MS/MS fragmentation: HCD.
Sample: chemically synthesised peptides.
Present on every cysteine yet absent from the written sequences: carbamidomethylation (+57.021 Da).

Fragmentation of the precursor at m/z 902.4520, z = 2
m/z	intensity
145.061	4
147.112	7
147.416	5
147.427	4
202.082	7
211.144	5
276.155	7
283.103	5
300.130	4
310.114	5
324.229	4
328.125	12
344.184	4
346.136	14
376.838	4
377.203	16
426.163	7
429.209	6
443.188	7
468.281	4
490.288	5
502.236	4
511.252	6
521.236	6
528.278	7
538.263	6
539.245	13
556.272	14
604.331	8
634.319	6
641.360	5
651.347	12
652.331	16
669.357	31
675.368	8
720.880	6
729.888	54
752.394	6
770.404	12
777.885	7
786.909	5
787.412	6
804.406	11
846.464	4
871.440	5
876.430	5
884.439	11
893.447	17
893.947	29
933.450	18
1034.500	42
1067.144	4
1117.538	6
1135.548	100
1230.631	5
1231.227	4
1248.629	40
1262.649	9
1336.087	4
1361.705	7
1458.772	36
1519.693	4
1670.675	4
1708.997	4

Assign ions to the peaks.
147.112 → y1 +K
276.155 → y2 +E
377.203 → y3 +T
490.288 → y4 +L
604.331 → y5 +N
675.368 → y6 +A
804.406 → y7 +E
933.450 → y8 +E
1034.500 → y9 +T
1135.548 → y10 +T
1248.629 → y11 +L
1361.705 → y12 +L
1458.772 → y13 +P
729.888 → y13²⁺
786.909 → y14²⁺ +N
145.061 → b2 +GS
346.136 → b4 +SN
443.188 → b5 +P
556.272 → b6 +L
669.357 → b7 +L
770.404 → b8 +T
1117.538 → y10-H2O
1230.631 → y11-H2O
720.880 → y13-H2O²⁺
328.125 → b4-H2O
426.163 → b5-NH3
538.263 → b6-H2O
539.245 → b6-NH3
651.347 → b7-H2O
652.331 → b7-NH3
752.394 → b8-H2O
528.278 → a6
641.360 → a7
893.447 → prec-H2O²⁺
893.947 → prec-NH3²⁺
202.082 → internal SN
211.144 → internal PL
324.229 → internal PLL
344.184 → internal LTE
787.412 → y14²⁺ M+1

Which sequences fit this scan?
GSSNPLLTTEEANLTEK [firm]

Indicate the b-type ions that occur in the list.
b2, b4, b5, b6, b7 and b8.

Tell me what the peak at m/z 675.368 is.
That peak, m/z 675.368, is y6: the last 6 residues (ANLTEK), charge 1+.

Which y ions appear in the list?
y1, y2, y3, y4, y5, y6, y7, y8, y9, y10, y11, y12, y13 and y14.